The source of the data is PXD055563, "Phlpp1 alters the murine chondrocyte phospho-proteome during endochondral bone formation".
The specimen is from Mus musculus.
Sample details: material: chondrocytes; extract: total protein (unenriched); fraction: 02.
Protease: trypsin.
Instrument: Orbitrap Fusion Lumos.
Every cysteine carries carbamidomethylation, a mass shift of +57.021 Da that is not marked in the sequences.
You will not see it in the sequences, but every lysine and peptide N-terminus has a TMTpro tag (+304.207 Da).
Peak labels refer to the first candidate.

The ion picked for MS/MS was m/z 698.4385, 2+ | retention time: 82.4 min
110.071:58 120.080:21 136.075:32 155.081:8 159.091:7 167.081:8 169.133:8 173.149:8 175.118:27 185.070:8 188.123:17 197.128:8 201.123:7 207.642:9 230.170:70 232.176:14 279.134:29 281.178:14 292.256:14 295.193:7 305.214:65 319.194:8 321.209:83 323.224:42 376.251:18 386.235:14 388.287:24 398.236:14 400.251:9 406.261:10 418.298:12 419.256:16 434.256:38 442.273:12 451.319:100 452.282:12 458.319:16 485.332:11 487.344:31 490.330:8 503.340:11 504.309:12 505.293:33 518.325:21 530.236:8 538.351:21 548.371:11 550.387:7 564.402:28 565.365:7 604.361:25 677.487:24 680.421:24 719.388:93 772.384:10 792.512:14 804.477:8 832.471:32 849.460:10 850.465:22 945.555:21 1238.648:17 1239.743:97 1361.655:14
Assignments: 451.319 y1+ | 564.402 y2+ | 677.487 y3+ | 792.512 y4+ | 434.256 b1+ | 505.293 b2+ | 604.361 b3+ | 719.388 b4+ | 832.471 b5+ | 945.555 b6+ | 406.261 a1+ | 804.477 a5+ | 305.214 whole tag
Candidate: EAVDILK 98%
Modifications: only the fixed ones
Chemical formula: C51[13C]14H112N10[15N]4O18
Error: -0.4 ppm
Intensity explained: 33%
Bond coverage: 6 of 6
Protein match: Adenosine deaminase (Ada, P03958)
Residues: 226-232
Measured neutral mass: 1394.862 Da